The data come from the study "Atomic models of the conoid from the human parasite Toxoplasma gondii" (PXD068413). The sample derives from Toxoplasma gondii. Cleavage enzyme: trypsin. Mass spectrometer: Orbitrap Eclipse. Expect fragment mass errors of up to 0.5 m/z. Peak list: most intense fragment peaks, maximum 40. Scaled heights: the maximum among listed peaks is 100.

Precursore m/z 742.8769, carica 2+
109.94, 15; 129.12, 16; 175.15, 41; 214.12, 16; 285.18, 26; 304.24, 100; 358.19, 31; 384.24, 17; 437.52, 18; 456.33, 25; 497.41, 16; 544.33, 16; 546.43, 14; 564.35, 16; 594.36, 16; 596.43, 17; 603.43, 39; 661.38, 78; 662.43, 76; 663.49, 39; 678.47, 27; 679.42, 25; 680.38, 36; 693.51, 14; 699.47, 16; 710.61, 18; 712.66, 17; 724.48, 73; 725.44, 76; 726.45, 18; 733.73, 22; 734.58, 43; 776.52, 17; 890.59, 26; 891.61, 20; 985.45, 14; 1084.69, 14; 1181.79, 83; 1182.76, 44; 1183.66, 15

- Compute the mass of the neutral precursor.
  From (m/z − 1.00728) × 2 we get 1483.739 Da.

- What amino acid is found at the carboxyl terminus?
  Residue: arginine (R).

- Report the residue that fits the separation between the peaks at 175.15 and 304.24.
  A residue mass of 129.04, that of glutamate (E), matches the observed gap of 129.09.

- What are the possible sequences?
  VNAVVESNRPDER
Conf.: 0.99

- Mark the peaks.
  - y1, 175.15
- b2, 214.12
- b3, 285.18
- y2, 304.24
- b4, 384.24
- y7^2+, 437.52
- b6-H2O, 594.36
- y12^2+, 693.51
- b7, 699.47
- p-H2O^2+, 733.73
- y8-NH3, 985.45
- y9-NH3, 1084.69
- b11, 1181.79
- b11 iso1, 1182.76

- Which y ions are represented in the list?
  y1, y2, y7 and y12.

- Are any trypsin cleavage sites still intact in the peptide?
  No missed cleavages.

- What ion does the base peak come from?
  The signal at m/z 304.24 corresponds to y2, namely the last 2 residues (ER), charge 1+.

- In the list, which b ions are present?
  b2, b3, b4, b7 and b11.